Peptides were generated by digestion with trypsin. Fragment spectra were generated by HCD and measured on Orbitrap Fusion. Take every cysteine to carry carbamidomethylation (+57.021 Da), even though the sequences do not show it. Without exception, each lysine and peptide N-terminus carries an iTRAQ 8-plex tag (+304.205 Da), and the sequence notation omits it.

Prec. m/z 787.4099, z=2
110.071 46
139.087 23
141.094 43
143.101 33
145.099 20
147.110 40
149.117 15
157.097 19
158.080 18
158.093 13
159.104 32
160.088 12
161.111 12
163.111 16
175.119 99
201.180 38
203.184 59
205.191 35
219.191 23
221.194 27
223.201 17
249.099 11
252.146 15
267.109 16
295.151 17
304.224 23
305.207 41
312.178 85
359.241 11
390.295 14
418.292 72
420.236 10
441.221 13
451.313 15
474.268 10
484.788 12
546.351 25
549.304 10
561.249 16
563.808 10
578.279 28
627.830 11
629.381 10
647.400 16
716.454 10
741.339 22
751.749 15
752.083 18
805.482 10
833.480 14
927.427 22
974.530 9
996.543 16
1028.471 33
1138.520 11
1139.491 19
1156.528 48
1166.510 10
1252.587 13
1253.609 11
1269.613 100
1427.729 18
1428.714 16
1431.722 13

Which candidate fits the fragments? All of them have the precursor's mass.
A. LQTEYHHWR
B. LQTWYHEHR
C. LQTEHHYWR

Candidate B: LQTWYHEHR.

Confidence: confident, 99%
Ions assigned: y1 at 175.12 | y2 at 312.18 | y3 at 441.22 | y4 at 578.28 | y5 at 741.34 | y6 at 927.43 | y7 at 1028.47 | y8 at 1156.53 | b1 at 418.29 | b2 at 546.35 | b3 at 647.40 | b4 at 833.48 | b5 at 996.54 | y1-NH3 at 158.09 | y2-NH3 at 295.15 | y4-NH3 at 561.25 | y8-H2O at 1138.52 | y8-NH3 at 1139.49 | a1 at 390.30 | a4 at 805.48 | internal-HE-H2O at 249.10 | internal-HE at 267.11 | imm. H at 110.07